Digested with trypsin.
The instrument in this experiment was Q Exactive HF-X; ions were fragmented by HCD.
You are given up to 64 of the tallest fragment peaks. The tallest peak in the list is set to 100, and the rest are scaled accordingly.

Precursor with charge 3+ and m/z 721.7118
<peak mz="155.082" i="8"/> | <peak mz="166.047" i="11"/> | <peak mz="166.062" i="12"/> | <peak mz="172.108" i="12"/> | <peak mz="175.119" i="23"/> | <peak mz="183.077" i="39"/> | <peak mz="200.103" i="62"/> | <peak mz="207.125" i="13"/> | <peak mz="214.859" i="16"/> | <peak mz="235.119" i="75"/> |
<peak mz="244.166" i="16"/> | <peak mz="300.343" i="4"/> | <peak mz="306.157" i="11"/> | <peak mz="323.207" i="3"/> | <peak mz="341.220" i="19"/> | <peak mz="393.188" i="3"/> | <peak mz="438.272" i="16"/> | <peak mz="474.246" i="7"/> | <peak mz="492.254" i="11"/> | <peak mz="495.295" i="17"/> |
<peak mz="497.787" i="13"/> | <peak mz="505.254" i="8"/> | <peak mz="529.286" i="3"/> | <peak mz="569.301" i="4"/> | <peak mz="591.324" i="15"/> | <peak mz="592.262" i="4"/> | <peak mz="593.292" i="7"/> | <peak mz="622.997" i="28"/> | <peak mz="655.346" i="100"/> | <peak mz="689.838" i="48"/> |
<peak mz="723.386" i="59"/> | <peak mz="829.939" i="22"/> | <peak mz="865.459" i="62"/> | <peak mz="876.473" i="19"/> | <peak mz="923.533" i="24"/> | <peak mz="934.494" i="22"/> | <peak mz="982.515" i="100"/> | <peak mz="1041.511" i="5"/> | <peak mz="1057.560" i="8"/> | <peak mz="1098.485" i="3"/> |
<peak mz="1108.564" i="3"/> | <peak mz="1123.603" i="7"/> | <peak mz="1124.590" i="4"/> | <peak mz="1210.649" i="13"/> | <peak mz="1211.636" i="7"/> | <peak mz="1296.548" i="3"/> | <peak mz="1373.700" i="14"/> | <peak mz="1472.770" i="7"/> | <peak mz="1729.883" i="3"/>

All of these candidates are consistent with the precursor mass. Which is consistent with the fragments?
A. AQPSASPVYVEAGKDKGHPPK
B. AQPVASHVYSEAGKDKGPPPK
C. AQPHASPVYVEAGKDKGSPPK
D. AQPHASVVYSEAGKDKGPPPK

Candidate D, AQPHASVVYSEAGKDKGPPPK.

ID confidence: very high, 99%
Assignments: 155.082 [int GP]; 172.108 [a2]; 183.077 [b2-NH3]; 200.103 [b2]; 207.125 [int PH-CO]; 235.119 [int PH]; 244.166 [y2]; 306.157 [int PHA]; 323.207 [y3-H2O]; 341.220 [y3]; 393.188 [int PHAS]; 438.272 [y4]; 492.254 [int PHASV]; 495.295 [y5]; 497.787 [y10 2+]; 505.254 [b5]; 591.324 [int PHASVV]; 622.997 [y18 3+]; 655.346 [y19 3+]; 829.939 [y16 2+]; 865.459 [y17 2+]; 923.533 [y9]; 982.515 [y19 2+]; 1123.603 [y11]; 1210.649 [y12]; 1373.700 [y13]; 1472.770 [y14]; 1729.883 [y17]